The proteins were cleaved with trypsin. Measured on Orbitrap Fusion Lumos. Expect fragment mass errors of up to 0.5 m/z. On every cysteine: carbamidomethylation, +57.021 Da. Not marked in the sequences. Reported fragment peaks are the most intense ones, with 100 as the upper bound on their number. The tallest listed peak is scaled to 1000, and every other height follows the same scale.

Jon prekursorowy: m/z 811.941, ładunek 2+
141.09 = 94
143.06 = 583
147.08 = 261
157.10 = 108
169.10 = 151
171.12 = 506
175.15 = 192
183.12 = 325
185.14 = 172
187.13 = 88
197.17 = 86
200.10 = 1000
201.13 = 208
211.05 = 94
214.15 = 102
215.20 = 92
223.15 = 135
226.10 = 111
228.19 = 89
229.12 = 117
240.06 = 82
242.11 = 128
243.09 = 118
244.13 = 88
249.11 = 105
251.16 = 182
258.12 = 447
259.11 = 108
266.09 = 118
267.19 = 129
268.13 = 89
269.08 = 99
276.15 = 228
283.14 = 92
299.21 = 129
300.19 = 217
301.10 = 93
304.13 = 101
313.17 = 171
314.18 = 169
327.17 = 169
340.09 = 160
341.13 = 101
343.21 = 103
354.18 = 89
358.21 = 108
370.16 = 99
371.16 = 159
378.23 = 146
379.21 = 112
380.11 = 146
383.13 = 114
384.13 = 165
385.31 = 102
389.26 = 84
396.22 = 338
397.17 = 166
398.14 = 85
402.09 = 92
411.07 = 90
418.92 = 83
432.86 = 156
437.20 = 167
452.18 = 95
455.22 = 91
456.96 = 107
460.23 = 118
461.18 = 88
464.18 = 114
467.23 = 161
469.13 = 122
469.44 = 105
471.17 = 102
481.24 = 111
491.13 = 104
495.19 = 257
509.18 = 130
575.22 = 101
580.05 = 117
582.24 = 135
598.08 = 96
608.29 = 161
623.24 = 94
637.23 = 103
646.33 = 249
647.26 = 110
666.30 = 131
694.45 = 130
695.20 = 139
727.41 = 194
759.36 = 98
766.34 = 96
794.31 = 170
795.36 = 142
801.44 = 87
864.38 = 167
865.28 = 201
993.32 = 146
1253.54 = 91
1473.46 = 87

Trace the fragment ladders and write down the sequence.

In neutral form, the 2+ precursor at m/z 811.941 has a mass of 1621.867 Da.

y series, C-terminal end first, starting from the mass of water plus a proton (19.018):
y1 147.08: +128.06 = K/Q
y2 276.15: +129.07 = E
y3 389.26: +113.11 = L/I
y4 460.23: +70.97 = A
y5 575.22: +114.99 = D
y6 646.33: +71.11 = A
y7 759.36: +113.03 = L/I
y ion 1253.54: +494.18 = an open gap
Last y ion to whole peptide (MH+): 369.33 = an open gap

b ladder as read from the N-terminus, with a proton (1.007) as the base:
b2 171.12: +170.11 = a gap that fits A + V, or G + L/I (order open)
b3 242.11: +70.99 = A
b4 370.16: +128.05 = K/Q
b5 469.44: +99.28 = V
b7 727.41: +257.97 = possibly E + E
b8 864.38: +136.97 = H

What the steps support is <170.11>A(K/Q)V<257.97>HLADALE(K/Q); they leave the rest open. Leu and Ile weigh the same, so both are written L.

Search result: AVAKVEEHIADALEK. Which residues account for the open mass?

AV weighs 170.106, for the gap of 170.11.
EE weighs 258.085, for the gap of 257.97.
Whole peptide: calculated 1621.868 Da, measured 1621.867.

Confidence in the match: 99%
Assignments: 143.06 -> a2; 171.12 -> b2; 258.12 -> y2-H2O; 147.08 -> y1; 646.33 -> y6; 276.15 -> y2; 727.41 -> b7; 864.38 -> b8; 242.11 -> b3; 460.23 -> y4; 647.26 -> y6 13C; 469.44 -> b5; 214.15 -> a3; 575.22 -> y5; 370.16 -> b4; 759.36 -> y7; 452.18 -> b5-NH3; 1253.54 -> y11; 389.26 -> y3